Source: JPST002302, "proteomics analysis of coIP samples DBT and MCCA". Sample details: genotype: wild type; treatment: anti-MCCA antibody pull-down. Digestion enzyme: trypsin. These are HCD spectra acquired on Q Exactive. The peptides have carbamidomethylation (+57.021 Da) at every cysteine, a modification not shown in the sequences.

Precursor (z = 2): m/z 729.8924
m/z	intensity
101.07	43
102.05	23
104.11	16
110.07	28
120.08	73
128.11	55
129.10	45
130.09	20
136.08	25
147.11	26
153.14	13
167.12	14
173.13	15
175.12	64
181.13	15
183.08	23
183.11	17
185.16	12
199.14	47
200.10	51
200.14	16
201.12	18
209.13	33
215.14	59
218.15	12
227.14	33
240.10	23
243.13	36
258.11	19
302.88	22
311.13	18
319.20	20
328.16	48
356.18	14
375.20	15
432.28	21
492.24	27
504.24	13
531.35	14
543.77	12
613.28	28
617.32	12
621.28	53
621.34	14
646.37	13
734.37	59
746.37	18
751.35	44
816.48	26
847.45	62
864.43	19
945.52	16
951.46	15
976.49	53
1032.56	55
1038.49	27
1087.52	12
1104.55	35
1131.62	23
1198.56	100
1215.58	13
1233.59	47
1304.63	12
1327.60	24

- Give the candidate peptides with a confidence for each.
  1. AQQVSQ[Deamidated]GLDVLTAK: almost certain

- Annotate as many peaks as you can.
  m/z 101.07: Imm-Q
m/z 129.10: y1-H2O
m/z 130.09: y1-NH3
m/z 147.11: y1
m/z 183.08: b2-NH3
m/z 200.10: b2
m/z 200.14: y2-H2O
m/z 201.12: y2-NH3
m/z 218.15: y2
m/z 311.13: b3-NH3
m/z 319.20: y3
m/z 328.16: b3
m/z 432.28: y4
m/z 531.35: y5
m/z 621.34: y12-H2O 2+
m/z 646.37: y6
m/z 816.48: y8
m/z 945.52: y9
m/z 1032.56: y10
m/z 1131.62: y11

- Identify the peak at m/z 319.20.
  What appears at m/z 319.20 is y3, namely the last 3 residues (TAK), charge 1+.

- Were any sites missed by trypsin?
  No site was missed.

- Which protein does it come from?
  Vinculin (Vcl, Q64727), residues 353 to 366.